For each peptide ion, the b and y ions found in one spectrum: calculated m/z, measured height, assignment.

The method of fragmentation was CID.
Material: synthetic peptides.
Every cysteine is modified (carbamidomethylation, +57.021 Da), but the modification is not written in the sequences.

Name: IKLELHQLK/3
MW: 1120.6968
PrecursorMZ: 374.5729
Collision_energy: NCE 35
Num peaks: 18
130.602 3 y(2)(2+)
147.113 3 y(1)
242.186 7 b(2)
260.197 2 y(2)
263.161 5 y(4)(2+)
319.703 32 y(5)(2+)
367.732 2 b(6)(2+)
388.255 4 y(3)
431.761 5 b(7)(2+)
440.766 100 y(7)(2+)
484.313 5 b(4)
488.303 4 b(8)(2+)
504.814 33 y(8)(2+)
525.314 6 y(4)
638.398 8 y(5)
734.456 2 b(6)
767.441 2 y(6)
880.525 1 y(7)

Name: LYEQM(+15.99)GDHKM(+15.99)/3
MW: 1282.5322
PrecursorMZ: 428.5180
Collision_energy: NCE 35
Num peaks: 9
166.053 1 y(1)
277.155 13 b(2)
375.649 1 y(6)(2+)
431.207 2 y(3)
439.678 4 y(7)(2+)
495.703 50 b(8)(2+)
504.200 100 y(8)(2+)
559.750 3 b(9)(2+)
585.731 61 y(9)(2+)

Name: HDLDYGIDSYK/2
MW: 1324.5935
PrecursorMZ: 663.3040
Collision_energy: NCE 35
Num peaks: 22
253.093 50 b(2)
310.176 6 y(2)
313.163 1 y(5)(2+)
366.177 9 b(3)
397.208 35 y(3)
407.690 2 b(7)(2+)
481.204 52 b(4)
508.720 2 b(9)(2+)
512.235 18 y(4)
590.251 1 b(10)(2+)
625.319 4 y(5)
644.267 16 b(5)
682.341 23 y(6)
701.289 12 b(6)
814.373 16 b(7)
845.404 81 y(7)
929.400 47 b(8)
960.431 46 y(8)
1016.432 14 b(9)
1073.515 100 y(9)
1179.495 14 b(10)
1188.542 68 y(10)

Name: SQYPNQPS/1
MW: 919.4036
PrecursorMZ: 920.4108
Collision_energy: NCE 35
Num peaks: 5
542.257 71 y(5)
590.257 2 b(5)
705.320 59 y(6)
718.315 100 b(6)
815.368 3 b(7)